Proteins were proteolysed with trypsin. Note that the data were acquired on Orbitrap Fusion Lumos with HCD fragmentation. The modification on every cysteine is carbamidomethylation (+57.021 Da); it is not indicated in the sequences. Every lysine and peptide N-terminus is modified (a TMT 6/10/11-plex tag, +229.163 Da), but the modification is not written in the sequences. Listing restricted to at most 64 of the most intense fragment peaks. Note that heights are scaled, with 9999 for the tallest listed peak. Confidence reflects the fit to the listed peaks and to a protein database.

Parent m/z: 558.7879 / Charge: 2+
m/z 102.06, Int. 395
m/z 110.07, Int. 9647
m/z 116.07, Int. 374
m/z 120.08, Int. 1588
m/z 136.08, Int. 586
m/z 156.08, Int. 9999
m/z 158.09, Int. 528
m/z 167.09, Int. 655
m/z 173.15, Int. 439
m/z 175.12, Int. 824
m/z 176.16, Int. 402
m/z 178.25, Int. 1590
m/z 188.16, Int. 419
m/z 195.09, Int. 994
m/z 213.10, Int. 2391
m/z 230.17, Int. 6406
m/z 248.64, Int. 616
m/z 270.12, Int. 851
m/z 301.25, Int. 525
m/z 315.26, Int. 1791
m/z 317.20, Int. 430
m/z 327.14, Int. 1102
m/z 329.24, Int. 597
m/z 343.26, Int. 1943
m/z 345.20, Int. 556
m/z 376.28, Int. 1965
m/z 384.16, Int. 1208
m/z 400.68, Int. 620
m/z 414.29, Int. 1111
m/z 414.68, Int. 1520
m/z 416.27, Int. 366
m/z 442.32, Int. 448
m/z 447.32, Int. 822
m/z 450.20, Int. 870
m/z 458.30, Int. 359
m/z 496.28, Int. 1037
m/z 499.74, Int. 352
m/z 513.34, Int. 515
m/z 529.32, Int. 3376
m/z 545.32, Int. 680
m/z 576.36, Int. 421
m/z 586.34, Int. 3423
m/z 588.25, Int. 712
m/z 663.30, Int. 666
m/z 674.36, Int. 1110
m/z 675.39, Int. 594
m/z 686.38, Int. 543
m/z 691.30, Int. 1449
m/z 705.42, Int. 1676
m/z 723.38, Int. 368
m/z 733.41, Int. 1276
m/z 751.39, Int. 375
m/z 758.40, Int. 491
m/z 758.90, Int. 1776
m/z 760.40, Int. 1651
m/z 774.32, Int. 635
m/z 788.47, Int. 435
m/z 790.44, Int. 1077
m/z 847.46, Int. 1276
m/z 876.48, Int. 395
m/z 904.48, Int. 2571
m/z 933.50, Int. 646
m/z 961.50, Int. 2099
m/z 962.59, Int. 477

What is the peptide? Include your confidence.
IADGFGGGGH, 99%

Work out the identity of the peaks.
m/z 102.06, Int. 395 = ?
m/z 110.07, Int. 9647 = imm. H
m/z 116.07, Int. 374 = ?
m/z 120.08, Int. 1588 = imm. F
m/z 136.08, Int. 586 = ?
m/z 156.08, Int. 9999 = y1
m/z 158.09, Int. 528 = ?
m/z 167.09, Int. 655 = ?
m/z 173.15, Int. 439 = ?
m/z 175.12, Int. 824 = ?
m/z 176.16, Int. 402 = ?
m/z 178.25, Int. 1590 = ?
m/z 188.16, Int. 419 = ?
m/z 195.09, Int. 994 = y2-18
m/z 213.10, Int. 2391 = y2
m/z 230.17, Int. 6406 = tag ion
m/z 248.64, Int. 616 = ?
m/z 270.12, Int. 851 = y3
m/z 301.25, Int. 525 = ?
m/z 315.26, Int. 1791 = a1
m/z 317.20, Int. 430 = ?
m/z 327.14, Int. 1102 = y4
m/z 329.24, Int. 597 = ?
m/z 343.26, Int. 1943 = b1
m/z 345.20, Int. 556 = ?
m/z 376.28, Int. 1965 = ?
m/z 384.16, Int. 1208 = y5
m/z 400.68, Int. 620 = ?
m/z 414.29, Int. 1111 = b2
m/z 414.68, Int. 1520 = ?
m/z 416.27, Int. 366 = ?
m/z 442.32, Int. 448 = ?
m/z 447.32, Int. 822 = ?
m/z 450.20, Int. 870 = ?
m/z 458.30, Int. 359 = ?
m/z 496.28, Int. 1037 = ?
m/z 499.74, Int. 352 = ?
m/z 513.34, Int. 515 = ?
m/z 529.32, Int. 3376 = b3
m/z 545.32, Int. 680 = ?
m/z 576.36, Int. 421 = ?
m/z 586.34, Int. 3423 = b4
m/z 588.25, Int. 712 = y7
m/z 663.30, Int. 666 = ?
m/z 674.36, Int. 1110 = ?
m/z 675.39, Int. 594 = ?
m/z 686.38, Int. 543 = ?
m/z 691.30, Int. 1449 = ?
m/z 705.42, Int. 1676 = a5
m/z 723.38, Int. 368 = ?
m/z 733.41, Int. 1276 = b5
m/z 751.39, Int. 375 = ?
m/z 758.40, Int. 491 = ?
m/z 758.90, Int. 1776 = ?
m/z 760.40, Int. 1651 = ?
m/z 774.32, Int. 635 = y9
m/z 788.47, Int. 435 = ?
m/z 790.44, Int. 1077 = b6
m/z 847.46, Int. 1276 = b7
m/z 876.48, Int. 395 = a8
m/z 904.48, Int. 2571 = b8
m/z 933.50, Int. 646 = a9
m/z 961.50, Int. 2099 = b9
m/z 962.59, Int. 477 = ?

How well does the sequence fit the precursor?
The m/z should be 558.7854 in theory, so the error is +4.5 ppm.

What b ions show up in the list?
b1, b2, b3, b4, b5, b6, b7, b8 and b9.

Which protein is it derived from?
Phosphoesterase RecJ domain protein (Dhaf_3674, B8FR04), residues 284 to 293.

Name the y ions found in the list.
y1, y2, y3, y4, y5, y7 and y9.